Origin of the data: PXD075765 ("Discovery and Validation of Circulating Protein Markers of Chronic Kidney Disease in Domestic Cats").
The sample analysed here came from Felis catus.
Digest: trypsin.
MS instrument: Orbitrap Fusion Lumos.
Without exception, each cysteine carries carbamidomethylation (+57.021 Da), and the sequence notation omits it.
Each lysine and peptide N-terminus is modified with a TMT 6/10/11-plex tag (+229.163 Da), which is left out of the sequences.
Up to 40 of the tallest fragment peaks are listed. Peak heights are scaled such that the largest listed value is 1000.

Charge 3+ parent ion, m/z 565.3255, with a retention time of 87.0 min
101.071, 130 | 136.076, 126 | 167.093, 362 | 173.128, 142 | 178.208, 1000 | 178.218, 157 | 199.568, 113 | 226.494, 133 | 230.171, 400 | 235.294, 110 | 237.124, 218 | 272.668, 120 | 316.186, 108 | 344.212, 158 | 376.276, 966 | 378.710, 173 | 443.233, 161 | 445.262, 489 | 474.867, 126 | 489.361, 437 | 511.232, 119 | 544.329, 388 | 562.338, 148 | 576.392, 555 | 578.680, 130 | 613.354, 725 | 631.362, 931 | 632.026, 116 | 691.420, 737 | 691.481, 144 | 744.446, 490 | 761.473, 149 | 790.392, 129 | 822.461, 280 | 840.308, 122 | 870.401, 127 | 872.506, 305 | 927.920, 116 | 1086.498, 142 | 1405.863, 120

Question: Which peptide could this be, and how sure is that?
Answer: NTVSLQMDSLK (prob. 99%)

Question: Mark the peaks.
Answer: y1 at 376.28, y2 at 489.36, y3 at 576.39, y4 at 691.42, y5 at 822.46, b1 at 344.21, b2 at 445.26, b3 at 544.33, b4 at 631.36, b5 at 744.45, b6 at 872.51, b4-H2O at 613.35, immonium Q at 101.07, intact tag at 230.17

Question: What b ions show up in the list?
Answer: b1, b2, b3, b4, b5 and b6.

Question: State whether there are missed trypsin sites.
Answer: No.